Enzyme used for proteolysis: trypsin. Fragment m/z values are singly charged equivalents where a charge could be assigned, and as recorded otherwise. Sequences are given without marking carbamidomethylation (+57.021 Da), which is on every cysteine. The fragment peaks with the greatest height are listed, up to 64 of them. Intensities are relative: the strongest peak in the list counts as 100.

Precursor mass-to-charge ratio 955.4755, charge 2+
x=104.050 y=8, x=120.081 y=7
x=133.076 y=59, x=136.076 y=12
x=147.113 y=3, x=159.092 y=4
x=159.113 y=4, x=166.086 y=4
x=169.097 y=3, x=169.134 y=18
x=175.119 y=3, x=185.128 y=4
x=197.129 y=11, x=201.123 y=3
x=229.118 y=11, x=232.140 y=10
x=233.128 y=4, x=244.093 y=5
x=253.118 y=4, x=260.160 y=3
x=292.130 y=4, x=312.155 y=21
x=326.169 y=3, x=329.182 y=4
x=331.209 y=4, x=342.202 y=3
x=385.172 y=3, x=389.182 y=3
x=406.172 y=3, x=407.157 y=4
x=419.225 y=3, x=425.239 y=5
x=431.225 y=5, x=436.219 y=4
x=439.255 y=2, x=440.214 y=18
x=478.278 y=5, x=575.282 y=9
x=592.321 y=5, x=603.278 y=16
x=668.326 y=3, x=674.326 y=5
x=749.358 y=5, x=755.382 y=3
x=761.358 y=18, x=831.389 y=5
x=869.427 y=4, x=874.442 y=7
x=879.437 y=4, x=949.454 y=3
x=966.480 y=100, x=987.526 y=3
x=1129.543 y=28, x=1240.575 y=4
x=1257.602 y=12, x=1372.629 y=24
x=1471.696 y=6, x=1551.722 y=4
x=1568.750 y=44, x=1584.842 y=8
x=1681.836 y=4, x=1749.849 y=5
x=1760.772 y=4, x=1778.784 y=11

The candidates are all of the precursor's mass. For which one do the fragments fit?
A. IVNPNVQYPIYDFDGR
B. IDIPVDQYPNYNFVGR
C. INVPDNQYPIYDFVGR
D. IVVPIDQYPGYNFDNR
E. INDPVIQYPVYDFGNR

B
b and y ions with a match: 3 for A, 17 for B, 5 for C, 1 for D and 2 for E.

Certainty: confident
Peaks accounted for:
mz,ion
966.480,y8
1568.750,y13
1129.543,y9
1372.629,y11
312.155,internal PVD
440.214,internal PVDQ
169.134,internal PV-CO
603.278,internal PVDQY
136.076,immonium Y
1257.602,y10
229.118,b2
197.129,internal PV
232.140,y2
120.081,immonium F
1471.696,y12
592.321,y5
425.239,internal DIPV
244.093,internal DQ
478.278,y4
331.209,y3
292.130,internal QY
1551.722,y13-NH3
407.157,internal DQY
1240.575,y10-NH3
869.427,y7
1681.836,y14
175.119,y1
755.382,y6
326.169,internal DIP
342.202,b3
949.454,y8-NH3
201.123,a2
389.182,internal QYP
439.255,b4